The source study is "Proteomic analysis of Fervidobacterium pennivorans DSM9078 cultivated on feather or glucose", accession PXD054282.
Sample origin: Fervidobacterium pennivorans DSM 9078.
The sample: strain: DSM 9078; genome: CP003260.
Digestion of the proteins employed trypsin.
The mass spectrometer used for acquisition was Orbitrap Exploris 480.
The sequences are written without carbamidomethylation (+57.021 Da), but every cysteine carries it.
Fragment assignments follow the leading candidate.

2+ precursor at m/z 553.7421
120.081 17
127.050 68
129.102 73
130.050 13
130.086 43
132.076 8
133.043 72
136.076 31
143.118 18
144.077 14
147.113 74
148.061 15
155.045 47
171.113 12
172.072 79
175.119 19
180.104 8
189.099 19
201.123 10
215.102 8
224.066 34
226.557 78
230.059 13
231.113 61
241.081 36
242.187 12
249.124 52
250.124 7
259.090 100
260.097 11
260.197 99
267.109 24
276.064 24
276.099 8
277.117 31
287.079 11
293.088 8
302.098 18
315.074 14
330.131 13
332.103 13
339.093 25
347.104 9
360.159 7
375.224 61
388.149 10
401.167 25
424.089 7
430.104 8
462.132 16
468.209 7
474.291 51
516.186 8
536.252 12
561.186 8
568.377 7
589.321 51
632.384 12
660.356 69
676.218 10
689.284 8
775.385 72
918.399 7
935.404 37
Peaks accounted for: 260.197 is y2, 172.072 is b2, 147.113 is y1, 129.102 is y1-H2O, 133.043 is immonium C(cam), 775.385 is y7, 660.356 is y6, 375.224 is y3, 474.291 is y4, 589.321 is y5, 155.045 is b2-NH3, 130.086 is y1-NH3, 935.404 is y8, 401.167 is int(DADV), 276.064 is int(CD), 302.098 is int(DAD), 462.132 is int(CDAD), 144.077 is a2, 315.074 is b3-NH3, 332.103 is b3, 330.131 is int(DVD), 242.187 is y2-H2O, 347.104 is int(CDA), 215.102 is int(DV), 430.104 is b4-NH3, 468.209 is y8²⁺, 918.399 is y8-NH3
Plausible peptides: {"GNCDADVDLK": "99%"}
Mods: only the fixed ones; Theoretical neutral mass: 1105.4710 Da; Bonds covered: 8 of 9; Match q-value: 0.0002; Protein match: Phosphoesterase (Ferpe_1562, H9UDN6); Position in protein: 72-81; Neutral mass: 1105.470 Da; Residues whose order the peaks leave open: G1-N2